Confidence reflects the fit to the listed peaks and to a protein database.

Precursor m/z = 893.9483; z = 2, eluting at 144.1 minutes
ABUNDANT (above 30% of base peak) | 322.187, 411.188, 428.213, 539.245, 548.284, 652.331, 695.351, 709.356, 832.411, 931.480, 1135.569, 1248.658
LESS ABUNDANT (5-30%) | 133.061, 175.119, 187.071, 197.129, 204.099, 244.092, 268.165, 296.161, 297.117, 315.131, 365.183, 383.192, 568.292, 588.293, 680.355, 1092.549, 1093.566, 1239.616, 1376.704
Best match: [Gln->pyro-Glu]-QLADQLGFVHFPEFR [secure]
PTMs: cyclisation to pyroglutamate on the N-terminus
Formula: C85H119N21O22
Calculated monoisotopic mass: 1785.8839 Da
Mass error: -1.0 ppm
Matched intensity: 94%
Cleavages seen: 11 of 14
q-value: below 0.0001
Source protein: NADH dehydrogenase [ubiquinone] 1 alpha subcomplex subunit 10, mitochondrial (nuo-4, Q21233)
Taxon: Caenorhabditis elegans
Residues whose order the peaks leave open: Q1-A3, P12-E13
Marked peaks:
* 548.284 = y4+
* 832.411 = y6+
* 1135.569 = y9+
* 695.351 = y5+
* 322.187 = y2+
* 539.245 = b5+
* 411.188 = b4+
* 931.480 = y7+
* 709.356 = b7+
* 1248.658 = y10+
* 652.331 = b6+
* 428.213 = internal-LADQ
* 315.131 = internal-ADQ
* 175.119 = y1+
* 244.092 = internal-DQ
* 1092.549 = b10+
* 296.161 = b3+
* 187.071 = internal-AD
* 1239.616 = b11+
* 1376.704 = y11+
* 383.192 = a4+
* 568.292 = y9++
* 268.165 = a3+
* 197.129 = a2+

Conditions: Sample organism: Caenorhabditis elegans. Experimental condition: material: whole animals, neuronal proteins labelled by TurboID; genotype: pan-neuronal pkc-1(A160E) gain of function; pan-neuronal TurboID; time: young adult; extract: streptavidin-enriched proteins, total peptides. Digestion of the proteins employed trypsin. Data were collected with HCD fragmentation on Q Exactive HF.